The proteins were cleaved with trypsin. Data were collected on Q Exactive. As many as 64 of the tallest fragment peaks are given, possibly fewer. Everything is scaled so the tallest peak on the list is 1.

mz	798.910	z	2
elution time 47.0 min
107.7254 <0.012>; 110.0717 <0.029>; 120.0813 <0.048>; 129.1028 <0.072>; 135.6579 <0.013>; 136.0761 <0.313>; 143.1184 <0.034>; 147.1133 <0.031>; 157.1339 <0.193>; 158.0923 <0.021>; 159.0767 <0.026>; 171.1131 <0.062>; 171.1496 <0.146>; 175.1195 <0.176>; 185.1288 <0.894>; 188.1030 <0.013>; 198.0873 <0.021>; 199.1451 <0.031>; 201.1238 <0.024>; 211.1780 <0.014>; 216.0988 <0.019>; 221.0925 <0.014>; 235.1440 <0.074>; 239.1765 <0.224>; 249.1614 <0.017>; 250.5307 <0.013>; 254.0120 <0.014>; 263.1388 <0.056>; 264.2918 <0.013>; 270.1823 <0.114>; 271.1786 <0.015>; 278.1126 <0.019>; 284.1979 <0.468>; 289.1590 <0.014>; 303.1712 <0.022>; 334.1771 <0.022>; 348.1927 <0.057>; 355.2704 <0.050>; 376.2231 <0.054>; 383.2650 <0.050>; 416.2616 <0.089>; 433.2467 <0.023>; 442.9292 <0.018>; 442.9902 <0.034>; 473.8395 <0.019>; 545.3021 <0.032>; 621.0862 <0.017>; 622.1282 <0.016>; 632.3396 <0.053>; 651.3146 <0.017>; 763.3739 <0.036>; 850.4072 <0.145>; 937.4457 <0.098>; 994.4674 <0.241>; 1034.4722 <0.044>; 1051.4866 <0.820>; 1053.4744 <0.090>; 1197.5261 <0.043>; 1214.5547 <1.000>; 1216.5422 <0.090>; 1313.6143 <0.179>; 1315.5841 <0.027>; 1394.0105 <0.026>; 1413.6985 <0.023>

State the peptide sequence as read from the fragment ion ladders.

Precursor: m/z 798.910; charge: 2+; neutral mass: 1595.805 Da.

Here is the y series, read from the C-terminus and starting from water plus a proton (19.018):
y1 175.1195: +156.1017 = R
y3 416.2616: +241.1421 = a gap consistent with L/I + Q
y4 545.3021: +129.0405 = E
y5 632.3396: +87.0375 = S
y6 763.3739: +131.0343 = M
y7 850.4072: +87.0333 = S
y8 937.4457: +87.0385 = S
y9 994.4674: +57.0217 = G
y10 1051.4866: +57.0192 = G
y11 1214.5547: +163.0681 = Y
y12 1313.6143: +99.0596 = V
Beyond the last y ion, up to the whole peptide (MH+): 283.20 = an open gap

Here is the b series, read from the N-terminus and starting from a proton (1.007):
b2 185.1288: +184.1215 = a gap consistent with A + L/I
b3 284.1979: +99.0691 = V
b4 383.2650: +99.0671 = V

Together the steps give <184.1215>VVYGGSSMSE<241.1421>R, with each open stretch written as its mass.

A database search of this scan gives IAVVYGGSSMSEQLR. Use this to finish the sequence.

184.1215 Da is IA, whose residues add up to 184.121.
241.1421 Da is QL, whose residues add up to 241.143.
The whole peptide comes to 1595.798 Da, against 1595.805 measured.

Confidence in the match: 99%
What each peak is: imm(Y) = 136.0761 | AV-CO internal = 143.1184 | a2 = 157.1339 | y1-NH3 = 158.0923 | AV internal = 171.1131 | VV-CO internal = 171.1496 | y1 = 175.1195 | b2 = 185.1288 | VV internal = 199.1451 | YG internal = 221.0925 | VY-CO internal = 235.1440 | VY internal = 263.1388 | AVV internal = 270.1823 | y2-NH3 = 271.1786 | YGG internal = 278.1126 | b3 = 284.1979 | a4 = 355.2704 | b4 = 383.2650 | y3 = 416.2616 | AVVY internal = 433.2467 | y4 = 545.3021 | y5 = 632.3396 | y6 = 763.3739 | y7 = 850.4072 | y8 = 937.4457 | y9 = 994.4674 | y10-NH3 = 1034.4722 | y10 = 1051.4866 | y11-NH3 = 1197.5261 | y11 = 1214.5547 | y12 = 1313.6143